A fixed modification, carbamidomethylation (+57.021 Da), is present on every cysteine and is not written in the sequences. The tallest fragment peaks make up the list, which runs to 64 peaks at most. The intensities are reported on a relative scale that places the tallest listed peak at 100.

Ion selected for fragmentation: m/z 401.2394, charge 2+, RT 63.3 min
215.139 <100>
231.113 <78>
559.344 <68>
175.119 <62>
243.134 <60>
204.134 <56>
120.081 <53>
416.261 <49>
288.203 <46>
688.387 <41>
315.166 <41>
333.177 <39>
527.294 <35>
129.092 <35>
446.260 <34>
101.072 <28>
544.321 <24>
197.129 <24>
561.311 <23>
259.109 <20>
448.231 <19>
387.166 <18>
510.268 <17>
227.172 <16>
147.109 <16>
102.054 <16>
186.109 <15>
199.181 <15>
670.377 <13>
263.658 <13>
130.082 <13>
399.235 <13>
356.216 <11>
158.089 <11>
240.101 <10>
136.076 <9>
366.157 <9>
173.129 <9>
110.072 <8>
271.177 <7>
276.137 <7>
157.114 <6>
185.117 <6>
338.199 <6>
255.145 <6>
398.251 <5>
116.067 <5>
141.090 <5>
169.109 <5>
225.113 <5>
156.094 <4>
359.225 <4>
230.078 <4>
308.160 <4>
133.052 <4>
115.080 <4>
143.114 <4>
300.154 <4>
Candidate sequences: {"LELLEGK": "very strong, 98%"}
Mods: none
Chemical formula: C36H64N8O12
Precursor error: -0.2 ppm
Neutral mass: 800.464 Da
Peptide ends: one end was not made by the enzyme
Stretches of unproven order: G6-K7
Ion assignments: 102.054: imm(E); 204.134: y2; 215.139: a2; 243.134: b2; 300.154: internal LEG; 315.166: y3-H2O; 333.177: y3; 356.216: b3; 446.260: y4; 559.344: y5; 670.377: y6-H2O; 688.387: y6

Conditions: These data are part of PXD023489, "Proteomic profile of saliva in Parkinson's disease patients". Origin (species): Homo sapiens. The sample: material: saliva. Digested with trypsin. Note that the instrument was Q Exactive.